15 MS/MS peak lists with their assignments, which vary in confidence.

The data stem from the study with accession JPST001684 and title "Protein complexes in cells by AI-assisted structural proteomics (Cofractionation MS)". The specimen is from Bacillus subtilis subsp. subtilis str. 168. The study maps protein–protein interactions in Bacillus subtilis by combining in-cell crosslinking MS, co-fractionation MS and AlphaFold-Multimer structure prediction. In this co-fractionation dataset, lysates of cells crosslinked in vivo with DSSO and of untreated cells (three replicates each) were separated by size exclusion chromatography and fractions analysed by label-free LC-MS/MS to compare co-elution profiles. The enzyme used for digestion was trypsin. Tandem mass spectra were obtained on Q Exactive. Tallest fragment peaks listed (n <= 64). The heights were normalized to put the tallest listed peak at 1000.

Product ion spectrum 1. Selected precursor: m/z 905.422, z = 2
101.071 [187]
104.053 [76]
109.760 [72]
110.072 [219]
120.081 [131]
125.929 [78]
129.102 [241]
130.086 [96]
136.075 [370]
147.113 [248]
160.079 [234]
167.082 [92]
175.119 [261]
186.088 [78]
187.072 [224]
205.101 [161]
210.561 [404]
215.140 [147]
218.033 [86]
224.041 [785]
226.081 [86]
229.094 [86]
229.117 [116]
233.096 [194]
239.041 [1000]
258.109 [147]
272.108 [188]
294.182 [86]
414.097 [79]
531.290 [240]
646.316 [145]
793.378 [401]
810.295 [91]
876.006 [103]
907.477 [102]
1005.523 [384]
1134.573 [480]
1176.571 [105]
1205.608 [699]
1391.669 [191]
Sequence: MTGEGEAEVIFDEQVR
P(correct): 99%
Lower-ranked matches: none found
Backbone bonds with an ion: 9 of 15 | Taxon: Bacillus subtilis | Measured neutral mass: 1808.829 Da
Fragment assignments: 101.071: immonium Q, 104.053: immonium M, 120.081: immonium F, 175.119: y1, 205.101: a2, 233.096: b2, 258.109: internal GEA, 272.108: b3-H2O, 531.290: y4, 646.316: y5, 793.378: y6, 1005.523: y8, 1134.573: y9, 1205.608: y10, 1391.669: y12

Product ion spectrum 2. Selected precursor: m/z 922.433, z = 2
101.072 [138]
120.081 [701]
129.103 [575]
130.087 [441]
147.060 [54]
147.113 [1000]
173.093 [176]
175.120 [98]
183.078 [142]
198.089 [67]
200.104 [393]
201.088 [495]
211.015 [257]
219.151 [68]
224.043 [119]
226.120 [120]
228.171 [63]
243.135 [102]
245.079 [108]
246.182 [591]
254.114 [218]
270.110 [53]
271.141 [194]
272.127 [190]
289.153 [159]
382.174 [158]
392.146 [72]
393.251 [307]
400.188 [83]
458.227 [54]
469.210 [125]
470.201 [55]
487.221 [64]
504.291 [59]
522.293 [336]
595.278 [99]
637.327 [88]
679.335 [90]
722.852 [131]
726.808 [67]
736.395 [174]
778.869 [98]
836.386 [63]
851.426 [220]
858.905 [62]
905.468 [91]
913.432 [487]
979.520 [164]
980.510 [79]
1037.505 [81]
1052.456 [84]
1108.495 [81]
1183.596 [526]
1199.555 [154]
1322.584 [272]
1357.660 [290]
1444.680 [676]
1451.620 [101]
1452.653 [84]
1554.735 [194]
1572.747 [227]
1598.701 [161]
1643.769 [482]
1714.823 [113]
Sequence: EAAQSC[+71.0371]GFKDVDEFVK
P(correct): 90%
Lower-ranked matches: none found
Taxon: Bacillus subtilis | Measured neutral mass: 1842.851 Da
Fragment assignments: 101.072: immonium Q, 120.081: immonium F, 129.103: y1-H2O, 130.087: y1-NH3, 147.113: y1, 173.093: a2, 183.078: b2-H2O, 200.104: internal AQ, 201.088: b2, 228.171: y2-H2O, 245.079: internal DE, 246.182: y2, 254.114: b3-H2O, 271.141: internal AAQ, 272.127: b3, 382.174: b4-H2O, 392.146: internal DEF, 393.251: y3, 400.188: b4, 458.227: internal KDVD, 469.210: b5-H2O, 470.201: b5-NH3, 487.221: b5, 504.291: y4-H2O, 522.293: y4, 595.278: b11-H2O²⁺, 637.327: y5, 679.335: y11²⁺, 722.852: y12²⁺, 736.395: y6, 851.426: y7, 913.432: p-H2O²⁺, 979.520: y8, 1108.495: b10, 1183.596: y10, 1322.584: b12, 1357.660: y11, 1444.680: y12, 1451.620: b13, 1554.735: y13-H2O, 1572.747: y13, 1598.701: b14, 1643.769: y14, 1714.823: y15

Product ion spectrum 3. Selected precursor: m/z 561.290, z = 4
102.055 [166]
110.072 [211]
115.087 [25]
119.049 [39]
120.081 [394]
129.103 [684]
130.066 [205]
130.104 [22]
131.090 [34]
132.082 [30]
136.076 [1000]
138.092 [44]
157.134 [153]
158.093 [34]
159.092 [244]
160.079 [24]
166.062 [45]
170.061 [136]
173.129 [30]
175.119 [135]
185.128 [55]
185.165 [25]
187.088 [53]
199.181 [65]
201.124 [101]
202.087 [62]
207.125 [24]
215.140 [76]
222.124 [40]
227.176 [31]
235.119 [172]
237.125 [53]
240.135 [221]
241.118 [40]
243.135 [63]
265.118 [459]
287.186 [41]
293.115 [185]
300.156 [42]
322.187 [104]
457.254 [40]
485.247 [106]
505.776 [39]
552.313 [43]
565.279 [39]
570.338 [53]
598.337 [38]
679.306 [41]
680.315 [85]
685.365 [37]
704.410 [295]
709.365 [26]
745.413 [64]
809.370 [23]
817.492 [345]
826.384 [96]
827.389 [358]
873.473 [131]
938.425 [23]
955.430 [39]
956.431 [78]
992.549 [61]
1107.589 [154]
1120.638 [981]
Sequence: AREQLSWTYPHQEVTQIR
P(correct): 90%
Lower-ranked matches: none found
Backbone bonds with an ion: 8 of 17 | Taxon: Bacillus subtilis | Measured neutral mass: 2241.131 Da
Fragment assignments: 102.055: immonium E, 110.072: immonium H, 136.076: immonium Y, 158.093: y1-NH3, 159.092: immonium W, 175.119: y1, 457.254: a4, 485.247: b4, 505.776: y8²⁺, 570.338: a5, 598.337: b5, 685.365: b6, 745.413: y6, 873.473: y7, 1107.589: y9

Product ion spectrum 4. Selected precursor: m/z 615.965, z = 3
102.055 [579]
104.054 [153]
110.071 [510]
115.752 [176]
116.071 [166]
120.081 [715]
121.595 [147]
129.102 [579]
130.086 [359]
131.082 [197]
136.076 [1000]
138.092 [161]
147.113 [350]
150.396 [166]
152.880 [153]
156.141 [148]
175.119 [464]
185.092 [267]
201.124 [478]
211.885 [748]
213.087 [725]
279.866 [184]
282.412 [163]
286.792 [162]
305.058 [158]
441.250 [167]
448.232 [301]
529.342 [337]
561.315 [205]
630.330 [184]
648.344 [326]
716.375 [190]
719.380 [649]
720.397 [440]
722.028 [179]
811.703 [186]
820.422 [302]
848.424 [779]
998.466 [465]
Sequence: RYQLSAEPDVMDFFK
P(correct): 99%
Lower-ranked matches: none found
Backbone bonds with an ion: 7 of 14 | Taxon: Bacillus subtilis | Measured neutral mass: 1844.873 Da
Fragment assignments: 102.055: immonium E, 104.054: immonium M, 120.081: immonium F, 129.102: y1-H2O, 130.086: y1-NH3, 136.076: immonium Y, 147.113: y1, 185.092: internal PD-CO, 201.124: internal LS, 213.087: internal PD, 441.250: y3, 448.232: b3, 561.315: b4, 630.330: b5-H2O, 648.344: b5, 719.380: b6, 848.424: b7, 998.466: y8

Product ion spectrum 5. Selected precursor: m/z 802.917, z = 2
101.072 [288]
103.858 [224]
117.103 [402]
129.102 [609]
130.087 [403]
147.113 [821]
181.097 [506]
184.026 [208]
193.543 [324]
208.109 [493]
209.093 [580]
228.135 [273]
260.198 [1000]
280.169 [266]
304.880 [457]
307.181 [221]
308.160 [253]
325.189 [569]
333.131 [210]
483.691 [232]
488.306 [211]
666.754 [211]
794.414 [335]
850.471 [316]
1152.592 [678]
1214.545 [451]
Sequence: QPVQSNTTNFDILK
P(correct): 90%
Lower-ranked matches: none found
Backbone bonds with an ion: 6 of 13 | Taxon: Bacillus subtilis | Measured neutral mass: 1603.819 Da
Fragment assignments: 101.072: a1, 129.102: y1-H2O, 130.087: y1-NH3, 147.113: y1, 208.109: b2-H2O, 209.093: b2-NH3, 228.135: internal VQ, 260.198: y2, 307.181: b3-H2O, 308.160: b3-NH3, 325.189: b3, 488.306: y4, 794.414: p-NH3²⁺, 850.471: y7, 1152.592: y10, 1214.545: b11-H2O

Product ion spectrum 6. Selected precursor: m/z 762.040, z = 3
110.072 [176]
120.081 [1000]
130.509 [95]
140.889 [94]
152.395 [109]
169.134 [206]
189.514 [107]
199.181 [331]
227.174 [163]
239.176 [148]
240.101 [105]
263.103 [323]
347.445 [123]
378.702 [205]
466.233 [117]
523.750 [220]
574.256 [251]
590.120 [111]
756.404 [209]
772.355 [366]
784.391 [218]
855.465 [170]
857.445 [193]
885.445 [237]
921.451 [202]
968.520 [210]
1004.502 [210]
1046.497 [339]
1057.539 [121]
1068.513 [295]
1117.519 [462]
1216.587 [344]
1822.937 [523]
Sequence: DTSRNPLFDAVFSM[Oxidation]QNANIK
P(correct): 90%
Lower-ranked matches: none found
Backbone bonds with an ion: 7 of 19 | Taxon: Bacillus subtilis | Measured neutral mass: 2283.098 Da
Fragment assignments: 120.081: immonium F, 263.103: internal FD, 466.233: b8²⁺, 523.750: b9²⁺, 574.256: b5, 784.391: b7, 857.445: y8-CH4SO, 921.451: y8, 1046.497: b9, 1068.513: y9, 1117.519: b10, 1216.587: b11

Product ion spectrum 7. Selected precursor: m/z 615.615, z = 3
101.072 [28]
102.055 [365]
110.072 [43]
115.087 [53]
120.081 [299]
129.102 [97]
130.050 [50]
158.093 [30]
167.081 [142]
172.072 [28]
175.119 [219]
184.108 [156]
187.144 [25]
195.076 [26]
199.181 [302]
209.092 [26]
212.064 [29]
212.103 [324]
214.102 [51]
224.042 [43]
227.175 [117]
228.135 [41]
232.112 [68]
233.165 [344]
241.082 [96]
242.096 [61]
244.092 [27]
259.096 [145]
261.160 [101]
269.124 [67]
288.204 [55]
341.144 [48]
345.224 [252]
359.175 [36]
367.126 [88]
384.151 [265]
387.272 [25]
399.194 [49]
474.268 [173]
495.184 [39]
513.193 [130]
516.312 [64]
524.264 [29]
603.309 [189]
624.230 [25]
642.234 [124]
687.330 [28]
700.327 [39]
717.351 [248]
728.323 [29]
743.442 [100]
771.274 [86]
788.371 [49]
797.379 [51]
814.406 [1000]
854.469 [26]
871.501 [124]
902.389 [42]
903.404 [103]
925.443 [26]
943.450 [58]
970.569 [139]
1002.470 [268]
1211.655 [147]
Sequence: IFPNGDEEEPNEEGLR
P(correct): 99%
Lower-ranked matches: none found
Backbone bonds with an ion: 9 of 15 | Taxon: Bacillus subtilis | Measured neutral mass: 1843.823 Da
Fragment assignments: 102.055: immonium E, 120.081: immonium F, 158.093: y1-NH3, 172.072: internal NG, 175.119: y1, 184.108: internal PN-CO, 212.103: internal PN, 233.165: a2, 244.092: internal NE, 261.160: b2, 269.124: internal PNG, 288.204: y2, 341.144: internal EPN, 345.224: y3, 384.151: internal PNGD, 399.194: y7-NH3²⁺, 474.268: y4, 513.193: internal PNGDE, 603.309: y5, 642.234: internal PNGDEE, 700.327: y6-NH3, 717.351: y6, 797.379: y7-NH3, 814.406: y7, 902.389: b8, 925.443: y8-H2O, 943.450: y8

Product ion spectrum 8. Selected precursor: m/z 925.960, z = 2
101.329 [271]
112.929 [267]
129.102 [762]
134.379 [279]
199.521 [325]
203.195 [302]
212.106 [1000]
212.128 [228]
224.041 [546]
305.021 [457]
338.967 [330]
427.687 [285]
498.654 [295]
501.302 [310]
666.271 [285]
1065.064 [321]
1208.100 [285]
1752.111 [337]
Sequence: DKYGSDPNVSTVSPTVGK
P(correct): 60%
Lower-ranked matches: something unlisted, probability 40%
Measured neutral mass: 1849.905 Da
Fragment assignments: 129.102: y1-H2O, 501.302: y5, 666.271: b6

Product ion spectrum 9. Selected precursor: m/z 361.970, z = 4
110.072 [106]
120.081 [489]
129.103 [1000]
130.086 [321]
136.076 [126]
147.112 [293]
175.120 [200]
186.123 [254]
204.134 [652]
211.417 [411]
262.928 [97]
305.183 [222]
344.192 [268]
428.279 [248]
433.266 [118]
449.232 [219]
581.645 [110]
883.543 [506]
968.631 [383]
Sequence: LSRRLGISLSGTGK
P(correct): 90%
Lower-ranked matches: none found
Backbone bonds with an ion: 5 of 13 | Taxon: Bacillus subtilis | Measured neutral mass: 1443.851 Da
Fragment assignments: 129.103: y1-H2O, 130.086: y1-NH3, 147.112: y1, 186.123: y2-H2O, 204.134: y2, 305.183: y3, 344.192: y4-H2O, 433.266: b8-H2O²⁺, 449.232: y5, 883.543: b8

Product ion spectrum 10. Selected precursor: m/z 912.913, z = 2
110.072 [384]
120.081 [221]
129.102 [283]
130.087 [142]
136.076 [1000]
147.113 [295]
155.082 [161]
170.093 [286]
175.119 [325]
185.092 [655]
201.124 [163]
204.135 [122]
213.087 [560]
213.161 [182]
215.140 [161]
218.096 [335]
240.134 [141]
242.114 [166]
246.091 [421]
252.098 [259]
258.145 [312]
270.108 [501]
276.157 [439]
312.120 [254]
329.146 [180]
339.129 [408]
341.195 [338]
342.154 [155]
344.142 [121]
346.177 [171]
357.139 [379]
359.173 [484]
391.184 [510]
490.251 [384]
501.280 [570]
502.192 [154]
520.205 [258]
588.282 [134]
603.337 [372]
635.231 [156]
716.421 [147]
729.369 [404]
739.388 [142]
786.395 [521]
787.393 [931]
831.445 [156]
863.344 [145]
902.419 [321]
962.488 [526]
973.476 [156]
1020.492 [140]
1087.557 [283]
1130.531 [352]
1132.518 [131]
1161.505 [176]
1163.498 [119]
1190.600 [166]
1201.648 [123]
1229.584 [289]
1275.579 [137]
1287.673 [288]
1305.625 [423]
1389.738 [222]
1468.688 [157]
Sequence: DPGSYDDIMDILVDEK
P(correct): 99%
Lower-ranked matches: none found
Backbone bonds with an ion: 13 of 15 | Taxon: Bacillus subtilis | Measured neutral mass: 1823.811 Da
Fragment assignments: 129.102: y1-H2O, 130.087: y1-NH3, 136.076: immonium Y, 147.113: y1, 155.082: internal PG, 185.092: a2, 213.087: b2, 213.161: internal LV, 242.114: a3, 252.098: b3-H2O, 258.145: y2-H2O, 270.108: b3, 276.157: y2, 329.146: a4, 339.129: b4-H2O, 357.139: b4, 391.184: y3, 490.251: y4, 502.192: b5-H2O, 520.205: b5, 603.337: y5, 635.231: b6, 716.421: y6, 831.445: y7, 863.344: b8, 962.488: y8, 1190.600: y10, 1305.625: y11, 1468.688: y12

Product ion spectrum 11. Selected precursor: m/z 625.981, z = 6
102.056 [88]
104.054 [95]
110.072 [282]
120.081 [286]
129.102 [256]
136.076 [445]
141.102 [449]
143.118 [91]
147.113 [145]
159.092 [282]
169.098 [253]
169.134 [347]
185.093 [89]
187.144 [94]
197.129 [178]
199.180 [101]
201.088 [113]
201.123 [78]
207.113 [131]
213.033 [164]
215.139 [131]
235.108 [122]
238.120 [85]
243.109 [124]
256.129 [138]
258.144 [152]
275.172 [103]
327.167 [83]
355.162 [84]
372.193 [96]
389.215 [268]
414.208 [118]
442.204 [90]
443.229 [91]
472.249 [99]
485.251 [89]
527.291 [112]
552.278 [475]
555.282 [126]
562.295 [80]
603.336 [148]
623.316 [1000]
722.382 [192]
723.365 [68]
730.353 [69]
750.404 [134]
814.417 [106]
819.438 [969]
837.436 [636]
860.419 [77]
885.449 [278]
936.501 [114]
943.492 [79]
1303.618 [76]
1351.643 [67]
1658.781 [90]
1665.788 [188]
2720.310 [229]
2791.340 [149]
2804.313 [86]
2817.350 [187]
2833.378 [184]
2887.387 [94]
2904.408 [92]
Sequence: APSAWNLQHWHFTVFHSDESKAELLPVAYNQK
P(correct): 90%
Lower-ranked matches: none found
Backbone bonds with an ion: 10 of 31 | Taxon: Bacillus subtilis | Measured neutral mass: 3749.842 Da
Fragment assignments: 102.056: immonium E, 110.072: immonium H, 120.081: immonium F, 129.102: y1-H2O, 136.076: immonium Y, 141.102: a2, 147.113: y1, 159.092: immonium W, 169.098: b2, 169.134: internal PV-CO, 185.093: internal PS, 197.129: internal PV, 201.088: internal AE, 201.123: internal TV, 207.113: internal AY-CO, 235.108: internal AY, 238.120: b3-H2O, 243.109: internal NQ, 256.129: b3, 258.144: y2-NH3, 275.172: y2, 327.167: b4, 372.193: y3-NH3, 389.215: y3, 485.251: internal AWNL, 552.278: y4, 623.316: y5, 722.382: y6, 819.438: y7, 1658.781: b14-NH3

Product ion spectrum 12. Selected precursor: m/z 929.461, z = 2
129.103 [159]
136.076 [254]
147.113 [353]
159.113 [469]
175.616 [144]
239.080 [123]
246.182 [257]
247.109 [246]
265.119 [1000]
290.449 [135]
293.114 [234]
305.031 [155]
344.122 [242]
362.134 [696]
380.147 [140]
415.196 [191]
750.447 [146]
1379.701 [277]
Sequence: EYSVDTANEVYDLIVK
P(correct): 90%
Lower-ranked matches: none found
Backbone bonds with an ion: 6 of 15 | Taxon: Bacillus subtilis | Measured neutral mass: 1856.907 Da
Fragment assignments: 129.103: y1-H2O, 136.076: immonium Y, 147.113: y1, 246.182: y2, 265.119: a2, 293.114: b2, 362.134: b3-H2O, 380.147: b3, 750.447: y6, 1379.701: y12

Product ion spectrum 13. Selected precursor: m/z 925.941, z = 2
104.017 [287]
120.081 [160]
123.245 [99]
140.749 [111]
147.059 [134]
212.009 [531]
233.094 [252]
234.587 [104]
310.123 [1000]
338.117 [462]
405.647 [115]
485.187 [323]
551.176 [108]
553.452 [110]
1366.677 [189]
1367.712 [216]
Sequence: C[+71.0371]YFPSLFYAEQNVAK
P(correct): 60%
Lower-ranked matches: something unlisted, probability 40%
Measured neutral mass: 1849.867 Da
Fragment assignments: 120.081: immonium F, 147.059: a1, 310.123: a2, 338.117: b2, 485.187: b3, 1366.677: y12

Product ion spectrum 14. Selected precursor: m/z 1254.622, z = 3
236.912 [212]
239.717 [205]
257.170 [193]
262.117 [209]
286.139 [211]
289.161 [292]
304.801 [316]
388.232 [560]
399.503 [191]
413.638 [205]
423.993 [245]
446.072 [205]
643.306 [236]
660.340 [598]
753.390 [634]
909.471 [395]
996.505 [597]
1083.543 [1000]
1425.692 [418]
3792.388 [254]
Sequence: DAVFNIISEVITGDNASVTYGAVDNLSSGVTTYVNR
P(correct): 90%
Lower-ranked matches: none found
Backbone bonds with an ion: 9 of 35 | Taxon: Bacillus subtilis | Measured neutral mass: 3760.844 Da
Fragment assignments: 262.117: internal FN, 286.139: b3, 289.161: y2, 388.232: y3, 643.306: b6-NH3, 660.340: b6, 753.390: y6, 909.471: y8, 996.505: y9, 1083.543: y10, 1425.692: y13

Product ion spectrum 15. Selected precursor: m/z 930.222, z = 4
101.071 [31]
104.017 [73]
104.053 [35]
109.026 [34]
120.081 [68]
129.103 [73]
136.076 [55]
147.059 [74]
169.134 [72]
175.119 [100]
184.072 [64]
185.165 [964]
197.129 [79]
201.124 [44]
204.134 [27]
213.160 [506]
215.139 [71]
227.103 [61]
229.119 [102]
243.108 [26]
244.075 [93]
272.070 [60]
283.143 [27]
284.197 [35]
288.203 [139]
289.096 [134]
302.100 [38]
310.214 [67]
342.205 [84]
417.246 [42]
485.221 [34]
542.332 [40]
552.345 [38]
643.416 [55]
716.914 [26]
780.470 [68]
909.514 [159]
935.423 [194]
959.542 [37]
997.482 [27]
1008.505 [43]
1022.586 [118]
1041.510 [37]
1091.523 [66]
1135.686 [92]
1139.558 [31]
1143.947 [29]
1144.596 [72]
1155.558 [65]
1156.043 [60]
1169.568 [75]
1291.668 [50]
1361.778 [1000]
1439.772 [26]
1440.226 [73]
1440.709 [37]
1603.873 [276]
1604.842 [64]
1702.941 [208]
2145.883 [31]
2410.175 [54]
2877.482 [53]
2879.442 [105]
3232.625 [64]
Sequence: C[+71.0371]NPVLLEPIMKVEVVIPEEYMGDIMGDITSRR
P(correct): 60%
Lower-ranked matches: something unlisted, probability 40%
Measured neutral mass: 3716.859 Da
Fragment assignments: 104.053: immonium M, 136.076: immonium Y, 147.059: a1, 175.119: y1, 272.070: b2-NH3, 289.096: b2, 485.221: b4, 935.423: y16²⁺, 1041.510: y18²⁺, 1143.947: y30³⁺, 1155.558: y20²⁺, 1291.668: b11-H2O